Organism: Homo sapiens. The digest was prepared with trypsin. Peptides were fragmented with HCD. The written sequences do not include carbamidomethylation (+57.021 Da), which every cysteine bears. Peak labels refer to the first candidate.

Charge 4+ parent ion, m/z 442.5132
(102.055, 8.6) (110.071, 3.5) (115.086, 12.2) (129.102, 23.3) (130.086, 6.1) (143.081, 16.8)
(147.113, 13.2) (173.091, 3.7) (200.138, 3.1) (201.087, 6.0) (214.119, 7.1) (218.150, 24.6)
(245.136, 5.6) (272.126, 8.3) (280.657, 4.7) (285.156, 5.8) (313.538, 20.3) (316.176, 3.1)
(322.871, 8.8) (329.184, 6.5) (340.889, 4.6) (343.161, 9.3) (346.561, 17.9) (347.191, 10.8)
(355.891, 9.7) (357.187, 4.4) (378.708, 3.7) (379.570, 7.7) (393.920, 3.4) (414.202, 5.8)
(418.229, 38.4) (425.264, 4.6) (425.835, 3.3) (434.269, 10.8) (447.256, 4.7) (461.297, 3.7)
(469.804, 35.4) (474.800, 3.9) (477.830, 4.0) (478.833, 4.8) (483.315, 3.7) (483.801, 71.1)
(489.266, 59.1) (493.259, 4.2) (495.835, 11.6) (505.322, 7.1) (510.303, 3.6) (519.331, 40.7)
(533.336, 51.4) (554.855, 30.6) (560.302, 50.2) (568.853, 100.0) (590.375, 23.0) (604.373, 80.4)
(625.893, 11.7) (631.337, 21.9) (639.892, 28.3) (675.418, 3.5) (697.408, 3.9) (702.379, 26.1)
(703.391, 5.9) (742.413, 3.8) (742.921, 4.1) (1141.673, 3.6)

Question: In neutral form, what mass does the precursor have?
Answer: 1766.024 Da, the result of (m/z minus 1.00728) times 4.

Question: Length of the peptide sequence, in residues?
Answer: 18 residues.

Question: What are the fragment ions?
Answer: 147.113 is y1 | 218.150 is y2 | 347.191 is y3 | 418.229 is y4 | 489.266 is y5 | 245.136 is y5²⁺ | 560.302 is y6 | 280.657 is y6²⁺ | 631.337 is y7 | 316.176 is y7²⁺ | 702.379 is y8 | 434.269 is b8²⁺ | 483.801 is b9²⁺ | 322.871 is b9³⁺ | 533.336 is b10²⁺ | 355.891 is b10³⁺ | 568.853 is b11²⁺ | 379.570 is b11³⁺ | 604.373 is b12²⁺ | 639.892 is b13²⁺ | 675.418 is b14²⁺ | 129.102 is y1-H2O | 130.086 is y1-NH3 | 200.138 is y2-H2O | 329.184 is y3-H2O | 425.264 is b8-H2O²⁺ | 474.800 is b9-H2O²⁺ | 115.086 is int(AA-CO) | 143.081 is int(AA) | 173.091 is int(AE-CO) | 201.087 is int(AE) | 214.119 is int(AAA) | 272.126 is int(AAE) | 285.156 is int(AAAA) | 343.161 is int(AAAE) | 102.055 is imm(E)

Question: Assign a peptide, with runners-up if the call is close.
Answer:
  KRGRKPGSVVAAAAAEAK 99%